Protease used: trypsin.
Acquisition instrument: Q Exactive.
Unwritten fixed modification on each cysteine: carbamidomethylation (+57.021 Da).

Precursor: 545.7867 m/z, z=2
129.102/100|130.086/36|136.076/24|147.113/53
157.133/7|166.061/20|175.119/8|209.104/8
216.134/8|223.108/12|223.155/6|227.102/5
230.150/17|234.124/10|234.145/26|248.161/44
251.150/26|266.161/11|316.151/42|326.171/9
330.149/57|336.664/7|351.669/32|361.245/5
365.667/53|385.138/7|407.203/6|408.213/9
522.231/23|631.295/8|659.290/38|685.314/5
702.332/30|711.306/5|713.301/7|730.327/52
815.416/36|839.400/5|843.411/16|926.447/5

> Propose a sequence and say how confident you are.
SYRDHAITK
Est. probability: 99%

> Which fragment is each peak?
129.102 y1-H2O, 330.149 b5^2, 365.667 b6^2, 147.113 y1, 730.327 b6, 248.161 y2, 659.290 b5, 130.086 y1-NH3, 815.416 a7, 702.332 a6, 136.076 Imm-Y, 522.231 b4, 230.150 y2-H2O, 843.411 b7, 223.108 a2, 209.104 internal-HA, 631.295 a5, 713.301 b6-NH3, 407.203 b3, 926.447 b8-H2O, 361.245 y3

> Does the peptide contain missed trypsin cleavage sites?
The peptide has 1, after R3.

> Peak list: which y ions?
y1, y2 and y3.

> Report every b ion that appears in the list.
b3, b4, b5, b6 and b7.

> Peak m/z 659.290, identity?
The peak at m/z 659.290 belongs to b5, i.e. the first 5 residues (SYRDH), charge 1+.